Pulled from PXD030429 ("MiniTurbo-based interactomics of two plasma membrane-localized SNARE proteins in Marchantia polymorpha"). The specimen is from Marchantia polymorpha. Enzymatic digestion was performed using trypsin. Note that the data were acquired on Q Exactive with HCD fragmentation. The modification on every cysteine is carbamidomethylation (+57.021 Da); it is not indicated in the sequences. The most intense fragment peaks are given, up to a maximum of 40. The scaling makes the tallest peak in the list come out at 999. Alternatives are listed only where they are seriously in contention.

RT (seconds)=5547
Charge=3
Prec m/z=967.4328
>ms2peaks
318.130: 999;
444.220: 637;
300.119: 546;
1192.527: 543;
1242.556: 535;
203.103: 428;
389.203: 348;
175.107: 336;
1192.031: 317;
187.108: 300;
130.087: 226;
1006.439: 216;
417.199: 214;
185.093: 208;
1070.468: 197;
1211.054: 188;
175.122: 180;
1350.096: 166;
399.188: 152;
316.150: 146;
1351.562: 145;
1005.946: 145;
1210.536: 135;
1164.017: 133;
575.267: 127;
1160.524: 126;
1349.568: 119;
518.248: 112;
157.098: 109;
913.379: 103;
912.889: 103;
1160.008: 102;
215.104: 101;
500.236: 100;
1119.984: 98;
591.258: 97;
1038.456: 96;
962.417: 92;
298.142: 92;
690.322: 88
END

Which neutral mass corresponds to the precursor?
Applying (m/z − 1.00728) × 3 yields 2899.277 Da.

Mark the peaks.
y1 +R	175.122
y4 +PGD	444.220
y5 +M[+15.9949]	591.258
y6 +V	690.322
y12	1351.562
y16^2	912.889
y17^2 +V	962.417
y18^2 +S	1005.946
y19^2 +E	1070.468
y20^2 +V	1119.984
y22^2 +GS	1192.031
y23^2 +T	1242.556
b2 +TT	203.103
b3 +D	318.130
b4 +V	417.199
b5 +T	518.248
b6 +G	575.267
b2-H2O	185.093
b3-H2O	300.119
b4-H2O	399.188
b5-H2O	500.236
a2	175.107
a4	389.203
SV internal	187.108
DV internal	215.104
TDV-H2O internal	298.142
TDV internal	316.150
y18^2 13C	1006.439
y22^2 13C	1192.527

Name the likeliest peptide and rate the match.
* TTDVTGSVESVETDKGEETNMVM[+15.9949]PGDR (confidence 95%)

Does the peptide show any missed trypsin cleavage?
No cut occurred after K15, so the count is 1.

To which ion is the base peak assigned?
The peak at m/z 318.130 is assigned to b3, which represents the first 3 residues (TTD), charge 1+.